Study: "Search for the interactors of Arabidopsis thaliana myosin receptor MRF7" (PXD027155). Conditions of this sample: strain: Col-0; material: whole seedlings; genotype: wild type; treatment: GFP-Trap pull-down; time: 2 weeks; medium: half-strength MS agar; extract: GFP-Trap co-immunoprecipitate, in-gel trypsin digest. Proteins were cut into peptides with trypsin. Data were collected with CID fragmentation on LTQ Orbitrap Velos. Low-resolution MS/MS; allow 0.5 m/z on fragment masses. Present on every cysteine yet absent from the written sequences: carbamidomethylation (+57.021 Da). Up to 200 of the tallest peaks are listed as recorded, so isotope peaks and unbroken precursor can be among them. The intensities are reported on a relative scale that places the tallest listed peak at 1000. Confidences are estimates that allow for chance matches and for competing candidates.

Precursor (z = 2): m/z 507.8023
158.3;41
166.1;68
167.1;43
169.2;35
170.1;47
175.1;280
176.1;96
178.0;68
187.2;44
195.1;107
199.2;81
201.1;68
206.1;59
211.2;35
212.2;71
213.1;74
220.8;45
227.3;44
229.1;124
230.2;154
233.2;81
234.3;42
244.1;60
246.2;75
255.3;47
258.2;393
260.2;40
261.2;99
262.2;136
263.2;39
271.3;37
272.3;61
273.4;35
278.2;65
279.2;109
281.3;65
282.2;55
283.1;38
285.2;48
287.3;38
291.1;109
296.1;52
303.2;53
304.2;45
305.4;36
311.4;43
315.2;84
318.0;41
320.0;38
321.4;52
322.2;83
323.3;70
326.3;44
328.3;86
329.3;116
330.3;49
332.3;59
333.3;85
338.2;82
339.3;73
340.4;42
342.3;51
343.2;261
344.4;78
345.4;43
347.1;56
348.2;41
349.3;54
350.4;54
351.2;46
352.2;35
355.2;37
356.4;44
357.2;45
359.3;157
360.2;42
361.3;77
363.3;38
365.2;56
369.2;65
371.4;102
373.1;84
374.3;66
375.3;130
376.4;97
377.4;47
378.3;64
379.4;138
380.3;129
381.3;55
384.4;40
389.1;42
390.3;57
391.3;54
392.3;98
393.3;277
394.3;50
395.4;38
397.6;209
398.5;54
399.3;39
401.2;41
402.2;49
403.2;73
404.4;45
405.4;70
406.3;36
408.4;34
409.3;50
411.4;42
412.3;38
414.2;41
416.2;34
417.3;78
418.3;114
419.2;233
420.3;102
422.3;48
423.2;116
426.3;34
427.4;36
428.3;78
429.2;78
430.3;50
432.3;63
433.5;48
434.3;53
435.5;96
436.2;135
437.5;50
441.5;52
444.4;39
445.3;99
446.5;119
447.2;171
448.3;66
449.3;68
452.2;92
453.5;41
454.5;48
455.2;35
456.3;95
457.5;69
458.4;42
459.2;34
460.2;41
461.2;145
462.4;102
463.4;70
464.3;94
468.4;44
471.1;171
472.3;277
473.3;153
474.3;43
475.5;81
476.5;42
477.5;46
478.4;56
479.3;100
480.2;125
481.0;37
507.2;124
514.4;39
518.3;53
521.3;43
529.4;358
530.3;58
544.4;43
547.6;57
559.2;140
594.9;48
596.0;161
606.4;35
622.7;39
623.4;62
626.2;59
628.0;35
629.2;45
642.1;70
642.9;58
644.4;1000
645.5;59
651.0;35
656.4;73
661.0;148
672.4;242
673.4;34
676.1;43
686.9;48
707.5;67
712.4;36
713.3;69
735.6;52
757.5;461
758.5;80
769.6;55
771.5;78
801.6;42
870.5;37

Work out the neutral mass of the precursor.
1013.590 Da, i.e. (m/z − 1.00728) × 2.

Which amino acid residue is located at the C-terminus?
It is arginine (R).

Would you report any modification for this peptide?
Nope.

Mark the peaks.
y1 +R = 175.1 | y2 +A = 246.2 | y3 +I = 359.3 | y4 +L = 472.3 | y5 +G = 529.4 | y6 +D = 644.4 | y7 +I = 757.5 | y7++ = 379.4 | y8 +L = 870.5 | y9++ +G = 464.3 | b3 +SGL = 258.2 | b4 +I = 371.4 | b7 +DGL = 656.4 | b8 +I = 769.6 | a3 = 230.2 | a4 = 343.2 | y3 M+1 = 360.2 | y5 M+1 = 530.3 | y6 M+1 = 645.5 | y7 M+1 = 758.5

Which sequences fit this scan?
SGLIDGLIAR
Confidence: 99%
Alternatives: none close

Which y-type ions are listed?
y1, y2, y3, y4, y5, y6, y7, y8 and y9.